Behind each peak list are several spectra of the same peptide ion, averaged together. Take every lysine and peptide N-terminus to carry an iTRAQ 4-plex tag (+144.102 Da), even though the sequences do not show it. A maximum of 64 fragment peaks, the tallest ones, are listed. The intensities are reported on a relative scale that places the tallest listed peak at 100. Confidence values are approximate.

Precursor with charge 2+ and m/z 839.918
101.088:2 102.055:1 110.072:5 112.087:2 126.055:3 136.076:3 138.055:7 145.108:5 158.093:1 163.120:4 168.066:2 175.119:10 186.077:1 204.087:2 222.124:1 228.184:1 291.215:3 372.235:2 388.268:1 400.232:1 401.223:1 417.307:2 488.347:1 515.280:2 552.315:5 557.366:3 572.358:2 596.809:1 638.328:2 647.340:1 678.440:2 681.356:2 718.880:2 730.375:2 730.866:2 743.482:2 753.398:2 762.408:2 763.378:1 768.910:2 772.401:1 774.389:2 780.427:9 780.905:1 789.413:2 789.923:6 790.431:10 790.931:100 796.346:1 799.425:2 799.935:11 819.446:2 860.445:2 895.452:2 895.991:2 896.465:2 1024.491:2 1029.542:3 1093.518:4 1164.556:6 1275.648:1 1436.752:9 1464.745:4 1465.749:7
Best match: KAS[+79.9663]EDVEYTLR
P(correct): 0.99
Mods: phosphorylation on S3 | Theoretical neutral mass: 1677.8219 Da | Share of listed intensity explained: 58% | Cleavages seen: 8 of 10 | Source protein: Proton myo-inositol cotransporter (Slc2a13, Q3UHK1) | Protein positions: 4-14 | Protein's organism: Mus musculus | Order not fixed by the main ion series: Y8-L10
Assigned peaks:
175.119,y1
552.315,y4
681.356,y5
780.427,y6
895.452,y7
1024.491,y8
417.307,b1
488.347,b2
158.093,y1-NH3
762.408,y6-H2O
1093.518,y9-H3PO4
1164.556,y10-H3PO4
557.366,b3-H3PO4
401.223,b5-H3PO4^2
1029.542,b7-H3PO4
515.280,b7-H3PO4^2
596.809,b8-H3PO4^2
790.931,p-H3PO4^2
102.055,immonium E
112.087,immonium R-NH3
136.076,immonium Y
145.108,tag ion

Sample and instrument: The sample under study is from Mus musculus. Ions fragmented via HCD.